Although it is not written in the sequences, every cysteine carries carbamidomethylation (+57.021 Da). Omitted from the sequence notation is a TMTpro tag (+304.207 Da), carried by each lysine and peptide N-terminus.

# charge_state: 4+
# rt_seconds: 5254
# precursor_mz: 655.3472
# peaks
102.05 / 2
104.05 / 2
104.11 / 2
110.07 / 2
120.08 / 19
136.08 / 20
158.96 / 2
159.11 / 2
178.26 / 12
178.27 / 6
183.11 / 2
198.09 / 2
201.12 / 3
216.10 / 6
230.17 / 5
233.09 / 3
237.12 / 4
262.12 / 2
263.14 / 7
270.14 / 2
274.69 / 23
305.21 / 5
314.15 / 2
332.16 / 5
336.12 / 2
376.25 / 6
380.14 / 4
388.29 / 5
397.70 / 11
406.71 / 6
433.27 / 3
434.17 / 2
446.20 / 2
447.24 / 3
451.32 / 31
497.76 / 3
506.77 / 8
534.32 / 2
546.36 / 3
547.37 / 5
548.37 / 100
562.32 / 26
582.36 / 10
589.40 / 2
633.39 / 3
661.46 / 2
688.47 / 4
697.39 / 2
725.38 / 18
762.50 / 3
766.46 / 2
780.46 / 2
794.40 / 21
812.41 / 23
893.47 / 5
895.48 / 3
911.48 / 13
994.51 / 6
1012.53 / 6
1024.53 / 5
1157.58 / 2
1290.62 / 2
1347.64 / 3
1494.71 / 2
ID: AGEYSVTYDGFNTFTIPK
Probability: 0.99
Next best: none close
Modified residues: only the fixed ones
Calculated mass: 2617.3561 Da
Explained intensity: 73%
Backbone bonds with an ion: 14 of 17
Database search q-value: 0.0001
Observed mass: 2617.360 Da
Order taken from the database: Y8-D9, N12-F14
Ion assignments: 102.05 = imm. E | 120.08 = imm. F | 136.08 = imm. Y | 183.11 = int(VT-H2O) | 198.09 = int(NT-H2O) | 201.12 = int(VT) | 216.10 = int(NT) | 262.12 = int(FN) | 274.69 = y2++ | 305.21 = whole tag | 336.12 = int(YDG) | 376.25 = b1 | 380.14 = int(EYS) | 433.27 = b2 | 434.17 = int(DGFN) | 451.32 = y1 | 534.32 = a3 | 548.37 = y2 | 562.32 = b3 | 661.46 = y3 | 697.39 = a4 | 725.38 = b4 | 762.50 = y4 | 794.40 = b5-H2O | 812.41 = b5 | 893.47 = b6-H2O | 911.48 = b6 | 994.51 = b7-H2O | 1012.53 = b7 | 1157.58 = b8-H2O | 1290.62 = b9 | 1347.64 = b10 | 1494.71 = b11

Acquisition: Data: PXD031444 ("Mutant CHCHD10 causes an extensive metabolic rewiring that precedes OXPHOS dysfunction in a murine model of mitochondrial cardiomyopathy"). The sample was sourced from Mus musculus. The sample: material: heart. Proteins were subjected to digestion with trypsin. These are HCD spectra acquired on Orbitrap Fusion Lumos.